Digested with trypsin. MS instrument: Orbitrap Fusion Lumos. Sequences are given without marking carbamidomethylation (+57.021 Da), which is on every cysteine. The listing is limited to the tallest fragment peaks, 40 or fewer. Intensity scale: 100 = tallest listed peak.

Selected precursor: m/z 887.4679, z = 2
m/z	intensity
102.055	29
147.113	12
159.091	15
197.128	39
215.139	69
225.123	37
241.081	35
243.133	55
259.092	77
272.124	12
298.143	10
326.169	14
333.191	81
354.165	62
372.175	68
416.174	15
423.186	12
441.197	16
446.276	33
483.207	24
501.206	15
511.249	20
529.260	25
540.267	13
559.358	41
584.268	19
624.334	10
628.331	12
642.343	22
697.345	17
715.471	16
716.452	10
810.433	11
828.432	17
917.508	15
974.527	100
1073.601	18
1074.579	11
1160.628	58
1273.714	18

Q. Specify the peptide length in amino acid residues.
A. Residue count: 16.

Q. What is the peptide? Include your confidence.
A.
1) ELEELSVGSDGVLIWK (99%)

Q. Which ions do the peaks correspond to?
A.
102.055: a1
147.113: y1
159.091: immonium W
215.139: a2
225.123: b2-18
241.081: EE-18 internal
243.133: b2
259.092: EE internal
272.124: DGV internal
333.191: y2
354.165: b3-18
372.175: b3
446.276: y3
483.207: b4-18
559.358: y4
917.508: y8
974.527: y9
1073.601: y10
1160.628: y11
1273.714: y12

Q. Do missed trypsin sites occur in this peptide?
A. No missed sites.

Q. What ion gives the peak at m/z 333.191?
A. The annotation at m/z 333.191 is y2, which stands for the last 2 residues (WK), charge 1+.